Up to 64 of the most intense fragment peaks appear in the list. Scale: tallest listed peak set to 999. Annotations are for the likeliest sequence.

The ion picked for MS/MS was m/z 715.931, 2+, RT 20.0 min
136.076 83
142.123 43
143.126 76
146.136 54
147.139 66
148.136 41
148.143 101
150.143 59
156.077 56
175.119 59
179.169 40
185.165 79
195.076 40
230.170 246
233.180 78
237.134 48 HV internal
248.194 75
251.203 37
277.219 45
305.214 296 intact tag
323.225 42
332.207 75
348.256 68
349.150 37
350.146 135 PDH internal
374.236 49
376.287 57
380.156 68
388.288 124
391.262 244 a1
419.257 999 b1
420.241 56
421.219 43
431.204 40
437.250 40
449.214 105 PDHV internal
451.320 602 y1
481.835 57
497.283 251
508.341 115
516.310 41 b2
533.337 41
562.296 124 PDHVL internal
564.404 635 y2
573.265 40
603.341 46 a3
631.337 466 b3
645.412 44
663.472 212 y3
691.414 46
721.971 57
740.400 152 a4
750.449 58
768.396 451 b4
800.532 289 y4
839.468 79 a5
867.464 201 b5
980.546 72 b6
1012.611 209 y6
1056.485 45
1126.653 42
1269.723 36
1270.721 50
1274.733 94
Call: (+304.21)-NPDHVLK(+304.21) (99%)
Elemental formula: C52[13C]14H109N13[15N]4O17
Theoretical neutral mass: 1429.8538 Da
Matched intensity: 65%

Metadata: Sample origin: Rattus norvegicus. Experimental condition: material: whole brain. Protein cleavage by trypsin. The mass spectrometer used was Orbitrap Fusion, with HCD as the fragmentation method.